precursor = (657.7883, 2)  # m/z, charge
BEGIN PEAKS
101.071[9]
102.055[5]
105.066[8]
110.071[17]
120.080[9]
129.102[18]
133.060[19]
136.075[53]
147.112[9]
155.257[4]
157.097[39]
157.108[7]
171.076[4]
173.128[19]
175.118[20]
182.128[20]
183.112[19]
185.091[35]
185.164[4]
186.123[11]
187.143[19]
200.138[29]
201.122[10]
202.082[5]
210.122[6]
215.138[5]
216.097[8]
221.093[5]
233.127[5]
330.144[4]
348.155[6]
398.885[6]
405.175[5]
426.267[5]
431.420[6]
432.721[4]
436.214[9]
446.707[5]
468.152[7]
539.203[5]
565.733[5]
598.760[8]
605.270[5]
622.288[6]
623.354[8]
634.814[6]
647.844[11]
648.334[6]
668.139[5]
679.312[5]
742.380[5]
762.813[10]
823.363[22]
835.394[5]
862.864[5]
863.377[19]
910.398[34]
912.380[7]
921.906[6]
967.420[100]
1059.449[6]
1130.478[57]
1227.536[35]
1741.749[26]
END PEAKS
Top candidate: SPYGSGSGWSSSR (near certain, 99%)
Modifications: none; Molecular formula: C55H79N17O21; Theoretical neutral mass: 1313.5636 Da; Intensity explained: 51%; Backbone bonds with an ion: 9 of 12; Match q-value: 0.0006; From protein: Hornerin (HRNR, Q86YZ3); Measured neutral mass: 1313.562 Da; Peptide ends: one end was not made by the enzyme; Residues whose order the peaks leave open: G6-S7
Annotated peaks: 175.118 (y1+); 436.214 (y4+); 622.288 (y5+); 679.312 (y6+); 823.363 (y8+); 910.398 (y9+); 967.420 (y10+); 1130.478 (y11+); 1227.536 (y12+); 185.091 (b2+); 348.155 (b3+); 405.175 (b4+); 157.108 (y1-H2O+); 605.270 (y5-NH3+); 330.144 (b3-H2O+); 157.097 (a2+); 202.082 (int GSG); 221.093 (int YG); 136.075 (immonium Y)

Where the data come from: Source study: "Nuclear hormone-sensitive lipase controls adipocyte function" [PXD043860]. The sample was sourced from Homo sapiens. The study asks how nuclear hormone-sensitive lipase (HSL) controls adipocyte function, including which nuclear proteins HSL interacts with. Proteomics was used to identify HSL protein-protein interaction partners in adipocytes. The enzyme used for digestion was trypsin. These spectra were measured on Q Exactive. The software merged each recognised isotope cluster into one peak at charge 1.